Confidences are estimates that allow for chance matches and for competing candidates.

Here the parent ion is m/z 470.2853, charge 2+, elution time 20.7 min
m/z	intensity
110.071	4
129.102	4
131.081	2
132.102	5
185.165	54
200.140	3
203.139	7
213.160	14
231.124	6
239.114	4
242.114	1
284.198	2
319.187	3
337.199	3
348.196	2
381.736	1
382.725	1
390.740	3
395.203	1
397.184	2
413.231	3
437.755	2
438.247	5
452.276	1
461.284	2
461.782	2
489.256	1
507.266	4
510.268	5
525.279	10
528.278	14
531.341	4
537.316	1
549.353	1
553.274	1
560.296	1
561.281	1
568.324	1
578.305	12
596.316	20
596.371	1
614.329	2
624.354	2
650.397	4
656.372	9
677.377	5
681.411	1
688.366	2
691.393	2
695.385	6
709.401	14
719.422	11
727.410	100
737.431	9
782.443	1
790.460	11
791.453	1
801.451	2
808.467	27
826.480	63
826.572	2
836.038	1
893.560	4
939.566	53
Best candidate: IVAKHTSAL
ID confidence: almost certain
Modifications: none | Precursor error: +1.2 ppm | Explained intensity: 78% | Bonds covered: 8 of 8 | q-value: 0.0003 | Order not shown by the fragments: none
Ions assigned:
- y1, 132.10
- y2, 203.14
- y5, 528.28
- y6, 656.37
- y7, 727.41
- y8, 826.48
- b2, 213.16
- b3, 284.20
- b5, 549.35
- b6, 650.40
- b7, 737.43
- b8, 808.47
- y5-H2O, 510.27
- y7-H2O, 709.40
- b5-H2O, 531.34
- b7-H2O, 719.42
- b8-H2O, 790.46
- a2, 185.17
- precursor-H2O^2, 461.28
- precursor, 939.57
- int AK, 200.14
- int HT, 239.11
- int AKH, 337.20
- int HTSA, 397.18
- int AKHT, 438.25
- Imm-H, 110.07

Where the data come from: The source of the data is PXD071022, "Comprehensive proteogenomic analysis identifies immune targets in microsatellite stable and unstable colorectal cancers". Origin (species): Homo sapiens. The sample: material: primary tumor tissue (colon); clinical group: mucinous adenocarcinoma; extract: HLA class I peptides (W6/32 immunoprecipitation). Enzyme field: none; sample not digested. These spectra were measured on Orbitrap Ascend.